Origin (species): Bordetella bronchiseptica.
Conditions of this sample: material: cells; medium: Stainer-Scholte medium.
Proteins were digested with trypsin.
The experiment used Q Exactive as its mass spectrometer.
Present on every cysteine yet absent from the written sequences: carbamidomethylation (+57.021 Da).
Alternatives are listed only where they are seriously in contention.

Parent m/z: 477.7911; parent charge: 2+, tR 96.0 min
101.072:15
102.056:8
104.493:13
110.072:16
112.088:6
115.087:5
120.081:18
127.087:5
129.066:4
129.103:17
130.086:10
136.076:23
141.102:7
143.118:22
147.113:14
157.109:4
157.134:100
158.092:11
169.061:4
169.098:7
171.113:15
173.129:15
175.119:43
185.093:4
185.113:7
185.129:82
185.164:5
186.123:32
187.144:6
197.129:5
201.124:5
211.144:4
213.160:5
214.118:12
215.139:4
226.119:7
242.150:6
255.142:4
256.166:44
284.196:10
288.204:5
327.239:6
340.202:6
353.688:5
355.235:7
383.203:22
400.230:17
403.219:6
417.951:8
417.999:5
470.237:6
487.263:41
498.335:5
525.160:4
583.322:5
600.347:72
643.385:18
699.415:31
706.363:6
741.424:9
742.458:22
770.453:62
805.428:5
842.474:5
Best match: ALAVLSPQR
Confidence in the match: 0.99
PTMs: none
Chemical formula: C42H75N13O12
Mass error: +1.9 ppm
Share of listed intensity explained: 66%
Cleavages seen: 6 of 8
Protein: Tripartite tricarboxylate transporter family receptor (L490_4620, A0ABR4RKQ6)
Location: 235-243
Measured neutral mass: 953.568 Da
Order taken from the database: A1-L2, P7-Q8
Ions assigned: 157.13 a2 | 185.13 b2 | 600.35 y5 | 770.45 y7 | 256.17 b3 | 175.12 y1 | 487.26 y4 | 699.42 y6 | 143.12 internal AV-CO | 383.20 y3-NH3 | 400.23 y3 | 171.11 internal AV | 101.07 immonium Q | 173.13 internal LS-CO | 158.09 y1-NH3 | 284.20 internal LAV | 226.12 internal PQ | 355.24 b4 | 470.24 y4-NH3 | 327.24 a4 | 112.09 immonium R-NH3 | 201.12 internal LS | 583.32 y5-NH3 | 185.16 internal VL-CO | 213.16 internal VL | 185.09 internal SP | 157.11 y1-H2O